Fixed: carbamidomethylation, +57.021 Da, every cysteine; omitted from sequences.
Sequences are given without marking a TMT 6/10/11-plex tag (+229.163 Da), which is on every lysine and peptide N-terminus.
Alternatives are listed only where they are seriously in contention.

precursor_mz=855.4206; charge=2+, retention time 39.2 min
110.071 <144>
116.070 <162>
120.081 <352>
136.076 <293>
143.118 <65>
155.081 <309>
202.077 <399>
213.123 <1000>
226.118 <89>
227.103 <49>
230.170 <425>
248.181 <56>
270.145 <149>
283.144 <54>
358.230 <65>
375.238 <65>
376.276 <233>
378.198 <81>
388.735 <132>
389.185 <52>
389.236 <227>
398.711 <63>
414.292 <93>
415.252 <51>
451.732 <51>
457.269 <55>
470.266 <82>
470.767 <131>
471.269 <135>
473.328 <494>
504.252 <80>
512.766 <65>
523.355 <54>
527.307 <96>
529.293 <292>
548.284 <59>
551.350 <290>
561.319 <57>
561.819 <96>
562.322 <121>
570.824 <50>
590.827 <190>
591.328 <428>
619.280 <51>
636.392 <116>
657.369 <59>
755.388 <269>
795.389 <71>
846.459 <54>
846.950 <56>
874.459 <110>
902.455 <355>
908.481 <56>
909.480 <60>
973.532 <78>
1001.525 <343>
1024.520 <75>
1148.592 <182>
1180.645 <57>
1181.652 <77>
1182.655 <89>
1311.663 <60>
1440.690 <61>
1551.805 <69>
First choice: QGNPEFVFYEGPP (99%)
Modifications: only the fixed ones
Monoisotopic mass: 1708.8300 Da
Bond coverage: 11 of 12
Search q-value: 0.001
Protein: Isoleucine--tRNA ligase (ileS, A0A411DNW4)
Position in protein: 37-49
Annotated peaks:
- 116.070: y1
- 213.123: y2
- 270.145: y3
- 358.230: b1
- 415.252: b2
- 529.293: b3
- 755.388: b5
- 902.455: b6
- 1001.525: b7
- 1148.592: b8
- 1311.663: b9
- 1440.690: b10
- 874.459: a6
- 973.532: a7
- 120.081: immonium F
- 136.076: immonium Y
- 230.170: tag ion

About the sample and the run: Taxonomy: Chryseobacterium sp. P567. Sample details: strain: WX1; material: cells; time: 24 h; medium: doxycycline degradation medium. Digestion of the proteins employed trypsin. Spectra from Orbitrap Exploris 480, fragmentation method HCD.